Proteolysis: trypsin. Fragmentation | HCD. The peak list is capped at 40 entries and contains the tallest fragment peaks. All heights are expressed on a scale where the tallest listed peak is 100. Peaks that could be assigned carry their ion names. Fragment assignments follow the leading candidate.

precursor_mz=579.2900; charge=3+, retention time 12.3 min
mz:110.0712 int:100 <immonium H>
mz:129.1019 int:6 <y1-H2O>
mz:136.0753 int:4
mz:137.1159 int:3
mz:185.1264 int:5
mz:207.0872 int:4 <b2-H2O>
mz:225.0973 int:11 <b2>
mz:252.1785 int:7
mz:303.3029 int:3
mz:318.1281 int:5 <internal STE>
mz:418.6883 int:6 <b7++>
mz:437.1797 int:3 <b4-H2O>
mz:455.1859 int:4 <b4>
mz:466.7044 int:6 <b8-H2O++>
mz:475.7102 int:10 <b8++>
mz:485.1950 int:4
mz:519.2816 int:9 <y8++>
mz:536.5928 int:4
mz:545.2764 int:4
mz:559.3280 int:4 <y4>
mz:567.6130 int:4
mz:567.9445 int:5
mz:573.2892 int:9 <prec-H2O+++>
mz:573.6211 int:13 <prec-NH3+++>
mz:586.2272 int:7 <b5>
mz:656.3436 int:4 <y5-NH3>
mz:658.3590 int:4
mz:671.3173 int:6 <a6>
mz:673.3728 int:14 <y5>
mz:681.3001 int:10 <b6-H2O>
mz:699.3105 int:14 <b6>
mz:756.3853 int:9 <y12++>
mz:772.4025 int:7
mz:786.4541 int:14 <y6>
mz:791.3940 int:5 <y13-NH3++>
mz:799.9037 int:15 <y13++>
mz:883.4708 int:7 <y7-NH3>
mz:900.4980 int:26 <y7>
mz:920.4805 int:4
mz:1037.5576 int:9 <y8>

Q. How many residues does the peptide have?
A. 14 residues in total.

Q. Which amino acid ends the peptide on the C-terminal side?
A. Lysine, i.e. K.

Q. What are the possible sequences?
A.
* HSTEMLHNLNQQRK (0.99)

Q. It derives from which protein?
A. POZ-, AT hook-, and zinc finger-containing protein 1 (PATZ1, Q9HBE1), residues 22 to 35.

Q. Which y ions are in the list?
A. y4, y5, y6, y7, y8, y12 and y13.